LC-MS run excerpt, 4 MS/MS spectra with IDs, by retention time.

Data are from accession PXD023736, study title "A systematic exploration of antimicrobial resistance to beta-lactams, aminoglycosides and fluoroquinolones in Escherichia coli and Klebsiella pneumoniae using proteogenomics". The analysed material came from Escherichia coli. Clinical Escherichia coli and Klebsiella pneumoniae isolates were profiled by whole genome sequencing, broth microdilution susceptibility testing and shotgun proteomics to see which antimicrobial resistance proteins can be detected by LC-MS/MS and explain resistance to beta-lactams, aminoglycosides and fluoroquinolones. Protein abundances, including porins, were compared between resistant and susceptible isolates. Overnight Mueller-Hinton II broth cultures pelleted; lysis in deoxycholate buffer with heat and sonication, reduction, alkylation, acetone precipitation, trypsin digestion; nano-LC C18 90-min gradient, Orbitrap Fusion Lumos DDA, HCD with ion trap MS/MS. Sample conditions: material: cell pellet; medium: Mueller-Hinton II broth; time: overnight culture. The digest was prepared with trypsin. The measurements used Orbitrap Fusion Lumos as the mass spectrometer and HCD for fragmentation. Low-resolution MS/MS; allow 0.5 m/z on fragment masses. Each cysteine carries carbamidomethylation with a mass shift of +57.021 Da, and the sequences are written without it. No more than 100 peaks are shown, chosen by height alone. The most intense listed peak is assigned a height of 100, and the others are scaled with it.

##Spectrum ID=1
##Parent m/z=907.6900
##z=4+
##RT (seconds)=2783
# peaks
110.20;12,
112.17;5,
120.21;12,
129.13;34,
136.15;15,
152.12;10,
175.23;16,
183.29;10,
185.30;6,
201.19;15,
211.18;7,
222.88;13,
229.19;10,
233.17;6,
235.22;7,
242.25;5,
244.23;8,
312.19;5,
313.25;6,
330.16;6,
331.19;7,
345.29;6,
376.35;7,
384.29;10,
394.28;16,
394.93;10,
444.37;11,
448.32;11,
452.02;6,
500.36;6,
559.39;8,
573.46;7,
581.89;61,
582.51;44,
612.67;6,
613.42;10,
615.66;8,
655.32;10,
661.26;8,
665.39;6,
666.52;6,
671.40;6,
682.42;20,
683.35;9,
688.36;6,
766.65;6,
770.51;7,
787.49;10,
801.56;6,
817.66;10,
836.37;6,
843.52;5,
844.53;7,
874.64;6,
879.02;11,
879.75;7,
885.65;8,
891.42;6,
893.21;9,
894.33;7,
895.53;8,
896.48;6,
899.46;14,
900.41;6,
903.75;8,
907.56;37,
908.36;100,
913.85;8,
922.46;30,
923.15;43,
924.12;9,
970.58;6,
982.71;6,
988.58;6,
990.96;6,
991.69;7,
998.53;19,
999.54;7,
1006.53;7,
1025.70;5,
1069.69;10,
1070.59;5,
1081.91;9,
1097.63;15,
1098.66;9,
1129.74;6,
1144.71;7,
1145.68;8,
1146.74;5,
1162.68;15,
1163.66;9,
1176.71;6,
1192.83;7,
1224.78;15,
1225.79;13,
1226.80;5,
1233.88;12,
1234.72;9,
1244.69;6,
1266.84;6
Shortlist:
  DLVGERDNVVFSCGVHPLNQNDPYDVEDLRR - 99%
Share of listed intensity explained: 34% | Cleavages seen: 14 of 30 | Source protein: Uncharacterized metal-dependent hydrolase YcfH (ycfH, P0AFQ9) | Measured neutral mass: 3626.731 Da
Peak annotations:
| m/z | ion |
|---|---|
| 581.89 | y9 2+ |
| 922.46 | y15 2+ |
| 998.53 | b9 |
| 175.23 | y1 |
| 1097.63 | b10 |
| 136.15 | immonium Y |
| 1162.68 | y9 |
| 201.19 | a2 |
| 899.46 | b8 |
| 222.88 | y3 2+ |
| 1233.88 | b22 2+ |
| 110.20 | immonium H |
| 120.21 | immonium F |
| 444.37 | y3 |
| 787.49 | y6 |
| 229.19 | b2 |
| 893.21 | b16 2+ |
| 1163.66 | y9 M+1 |
| 1098.66 | b10 M+1 |
| 559.39 | y4 |
| 999.54 | b9 M+1 |
| 770.51 | y6-NH3 |
| 331.19 | y2 |
| 211.18 | b2-H2O |
| 1192.83 | y20 2+ |
| 688.36 | y5 |
| 970.58 | a9 |
| 1244.69 | b11 |
| 990.96 | y16 2+ |
| 900.41 | b8 M+1 |
| 313.25 | y2-H2O |
| 671.40 | y5-NH3 |

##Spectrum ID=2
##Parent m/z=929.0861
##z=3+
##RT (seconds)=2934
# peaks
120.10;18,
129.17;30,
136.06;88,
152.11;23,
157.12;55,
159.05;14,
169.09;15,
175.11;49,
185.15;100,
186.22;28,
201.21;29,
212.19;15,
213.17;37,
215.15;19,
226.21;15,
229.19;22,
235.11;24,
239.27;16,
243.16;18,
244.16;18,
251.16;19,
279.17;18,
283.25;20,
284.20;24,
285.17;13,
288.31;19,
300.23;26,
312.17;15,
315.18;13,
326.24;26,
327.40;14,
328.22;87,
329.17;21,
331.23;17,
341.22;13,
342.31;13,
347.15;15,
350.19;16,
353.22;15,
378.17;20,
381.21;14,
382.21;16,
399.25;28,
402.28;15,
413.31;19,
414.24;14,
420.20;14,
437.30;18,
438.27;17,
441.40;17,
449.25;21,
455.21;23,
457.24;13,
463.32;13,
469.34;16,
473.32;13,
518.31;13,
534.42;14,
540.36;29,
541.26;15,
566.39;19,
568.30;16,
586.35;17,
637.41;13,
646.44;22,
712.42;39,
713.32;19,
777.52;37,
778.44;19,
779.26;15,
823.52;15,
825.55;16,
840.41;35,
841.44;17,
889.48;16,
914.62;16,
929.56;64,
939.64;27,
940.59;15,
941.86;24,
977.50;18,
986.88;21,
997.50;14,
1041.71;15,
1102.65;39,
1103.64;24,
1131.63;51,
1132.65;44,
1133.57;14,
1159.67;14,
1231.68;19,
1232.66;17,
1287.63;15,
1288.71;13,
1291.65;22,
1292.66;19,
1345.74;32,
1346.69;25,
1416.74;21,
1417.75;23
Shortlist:
  ALVDYVNQGNSAFDCPGHQGGEFFR - 99%
Share of listed intensity explained: 37% | Cleavages seen: 13 of 24 | Source protein: Inducible ornithine decarboxylase (speF, P24169) | Measured neutral mass: 2784.236 Da
Peak annotations:
| m/z | ion |
|---|---|
| 185.15 | b2 |
| 136.06 | immonium Y |
| 328.22 | y5 2+ |
| 157.12 | a2 or y1-H2O |
| 1131.63 | y10 |
| 175.11 | y1 |
| 1132.65 | y10 M+1 |
| 712.42 | y6 |
| 777.52 | y13 2+ |
| 840.41 | y7 |
| 399.25 | b4 |
| 235.11 | y3 2+ |
| 941.86 | y17 2+ |
| 284.20 | b3 |
| 1291.65 | y11 |
| 646.44 | y11 2+ |
| 566.39 | y10 2+ |
| 1292.66 | y11 M+1 |
| 713.32 | y6 M+1 |
| 120.10 | immonium F |
| 977.50 | y8 |
| 841.44 | y7 M+1 |
| 469.34 | y3 |
| 381.21 | b4-H2O |

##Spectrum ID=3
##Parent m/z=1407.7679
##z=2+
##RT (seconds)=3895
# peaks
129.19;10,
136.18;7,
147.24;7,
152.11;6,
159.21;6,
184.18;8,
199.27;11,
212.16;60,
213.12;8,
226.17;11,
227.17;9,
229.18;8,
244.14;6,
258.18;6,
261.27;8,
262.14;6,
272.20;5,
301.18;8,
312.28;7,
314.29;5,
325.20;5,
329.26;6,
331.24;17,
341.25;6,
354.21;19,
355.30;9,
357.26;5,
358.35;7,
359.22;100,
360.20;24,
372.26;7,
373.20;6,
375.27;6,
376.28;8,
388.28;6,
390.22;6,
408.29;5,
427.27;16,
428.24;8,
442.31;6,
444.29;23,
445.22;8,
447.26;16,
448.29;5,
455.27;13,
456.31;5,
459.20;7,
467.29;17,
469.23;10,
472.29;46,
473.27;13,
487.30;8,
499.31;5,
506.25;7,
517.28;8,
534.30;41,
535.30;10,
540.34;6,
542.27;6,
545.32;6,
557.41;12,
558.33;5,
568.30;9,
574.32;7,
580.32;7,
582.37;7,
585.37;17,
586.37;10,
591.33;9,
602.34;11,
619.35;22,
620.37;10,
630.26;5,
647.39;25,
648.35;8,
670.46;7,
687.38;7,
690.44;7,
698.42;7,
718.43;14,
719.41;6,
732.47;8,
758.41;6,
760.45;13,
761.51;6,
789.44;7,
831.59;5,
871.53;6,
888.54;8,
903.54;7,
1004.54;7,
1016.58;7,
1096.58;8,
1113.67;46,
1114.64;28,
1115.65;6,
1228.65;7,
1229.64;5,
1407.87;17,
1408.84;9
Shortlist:
  LLPNFIFVANIESKDPQQIISGNEK - 90%
Share of listed intensity explained: 31% | Cleavages seen: 13 of 24 | Source protein: Glycine--tRNA ligase beta subunit (glyS, P67031) | Measured neutral mass: 2813.521 Da
Peak annotations:
| m/z | ion |
|---|---|
| 1113.67 | y10 |
| 534.30 | y5 |
| 1114.64 | y10 M+1 |
| 647.39 | y6 |
| 585.37 | b5 |
| 447.26 | y4 |
| 760.45 | y7 |
| 557.41 | a5 |
| 199.27 | a2 |
| 535.30 | y5 M+1 |
| 129.19 | y1-H2O |
| 568.30 | b5-NH3 |
| 227.17 | b2 |
| 517.28 | y5-NH3 |
| 888.54 | y8 |
| 648.35 | y6 M+1 |
| 1096.58 | y10-NH3 |
| 670.46 | a6 |
| 1228.65 | y11 |
| 147.24 | y1 |
| 1016.58 | y9 |
| 698.42 | b6 |
| 372.26 | y3-H2O |
| 761.51 | y7 M+1 |
| 390.22 | y3 |
| 871.53 | y8-NH3 |
| 258.18 | y2-H2O |
| 448.29 | y4 M+1 |
| 1229.64 | y11 M+1 |
| 630.26 | y6-NH3 |

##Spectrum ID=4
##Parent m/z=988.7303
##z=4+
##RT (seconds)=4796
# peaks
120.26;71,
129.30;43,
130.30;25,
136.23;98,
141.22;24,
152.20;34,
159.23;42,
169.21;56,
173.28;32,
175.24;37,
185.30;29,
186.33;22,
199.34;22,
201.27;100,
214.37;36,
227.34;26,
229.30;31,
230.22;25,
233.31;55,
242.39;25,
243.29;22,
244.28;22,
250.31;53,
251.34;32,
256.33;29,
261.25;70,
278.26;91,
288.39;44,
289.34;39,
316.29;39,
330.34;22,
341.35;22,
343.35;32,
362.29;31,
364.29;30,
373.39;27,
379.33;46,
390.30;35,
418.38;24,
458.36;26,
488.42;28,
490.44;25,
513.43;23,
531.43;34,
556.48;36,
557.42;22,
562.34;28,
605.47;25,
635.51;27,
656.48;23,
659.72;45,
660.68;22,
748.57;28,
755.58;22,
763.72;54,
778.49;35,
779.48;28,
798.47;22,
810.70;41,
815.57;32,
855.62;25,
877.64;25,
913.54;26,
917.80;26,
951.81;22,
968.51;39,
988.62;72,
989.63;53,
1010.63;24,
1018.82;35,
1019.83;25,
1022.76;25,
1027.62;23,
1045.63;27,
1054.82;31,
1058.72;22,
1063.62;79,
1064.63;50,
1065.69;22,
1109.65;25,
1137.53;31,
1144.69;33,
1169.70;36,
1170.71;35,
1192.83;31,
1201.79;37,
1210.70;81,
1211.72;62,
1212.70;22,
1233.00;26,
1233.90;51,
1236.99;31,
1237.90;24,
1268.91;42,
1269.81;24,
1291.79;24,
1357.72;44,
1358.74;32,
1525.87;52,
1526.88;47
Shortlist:
  NYTPYEGDESFLAGATEATTTLWDKVM[Oxidation]EGVKLENR - 90%
Share of listed intensity explained: 23% | Cleavages seen: 11 of 34 | Source protein: Formate acetyltransferase 1 (pflB, P09373) | Measured neutral mass: 3950.892 Da
Peak annotations:
| m/z | ion |
|---|---|
| 136.23 | immonium Y |
| 278.26 | b2 |
| 120.26 | immonium F |
| 250.31 | a2 |
| 379.33 | b3 |
| 659.72 | y5 |
| 159.23 | immonium W |
| 1268.91 | y23 2+ |
| 810.70 | y13 2+ |
| 175.24 | y1 |
| 1018.82 | y17 2+ |
| 531.43 | y4 |
| 815.57 | y7 |
| 458.36 | b4-H2O |
| 917.80 | y15 2+ |
| 1109.65 | y19-H2O 2+ |
| 418.38 | y3 |
| 513.43 | y4-H2O |
| 330.34 | y5 2+ |
| 660.68 | y5 M+1 |